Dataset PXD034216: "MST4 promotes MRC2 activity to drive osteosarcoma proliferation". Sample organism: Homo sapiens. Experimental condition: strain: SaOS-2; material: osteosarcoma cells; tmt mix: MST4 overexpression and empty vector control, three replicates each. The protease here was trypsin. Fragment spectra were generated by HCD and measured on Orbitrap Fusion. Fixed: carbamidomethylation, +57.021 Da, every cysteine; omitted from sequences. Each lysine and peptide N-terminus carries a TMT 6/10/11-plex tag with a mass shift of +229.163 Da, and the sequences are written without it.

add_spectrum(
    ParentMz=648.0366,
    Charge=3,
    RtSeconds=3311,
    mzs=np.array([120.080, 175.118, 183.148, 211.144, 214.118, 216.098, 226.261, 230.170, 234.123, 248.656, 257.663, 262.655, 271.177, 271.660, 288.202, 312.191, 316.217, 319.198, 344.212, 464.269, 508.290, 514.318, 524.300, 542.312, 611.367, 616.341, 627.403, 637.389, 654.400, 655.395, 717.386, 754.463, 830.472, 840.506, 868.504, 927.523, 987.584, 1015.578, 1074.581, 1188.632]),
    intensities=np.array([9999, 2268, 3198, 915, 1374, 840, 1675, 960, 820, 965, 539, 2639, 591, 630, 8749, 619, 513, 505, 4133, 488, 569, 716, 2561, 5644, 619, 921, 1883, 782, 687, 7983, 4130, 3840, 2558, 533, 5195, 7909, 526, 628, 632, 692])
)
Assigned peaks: 175.118 is y1 +R; 288.202 is y2 +L; 616.341 is y5 +NVD; 717.386 is y6 +T; 830.472 is y7 +I; 927.523 is y8 +P; 464.269 is y8^2; 1074.581 is y9 +F; 1188.632 is y10 +N; 344.212 is b1 +N; 542.312 is b3 +PT; 655.395 is b4 +I; 754.463 is b5 +V; 868.504 is b6 +N; 1015.578 is b7 +F; 271.177 is y2-NH3; 524.300 is b3-H2O; 637.389 is b4-H2O; 316.217 is a1; 514.318 is a3; 627.403 is a4; 840.506 is a6; 987.584 is a7; 183.148 is internal-PI-CO; 211.144 is internal-PI; 214.118 is internal-VN; 216.098 is internal-TN; 312.191 is internal-PTI; 120.080 is imm(F); 230.170 is cleaved tag
Top candidate: NPTIVNFPITNVDLR
Confidence: 99%
Modifications: only the fixed ones
Chemical formula: C85[13C]4H145N22[15N]O25
Error: -0.4 ppm
Bond coverage: 11 of 14
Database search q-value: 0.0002
Source protein: Ubiquitin carboxyl-terminal hydrolase 39 (USP39, Q53GS9)
Residues: 467-481
Organism: Homo sapiens
Observed mass: 1941.088 Da
Residues the ladder does not order: P2-T3, N11-D13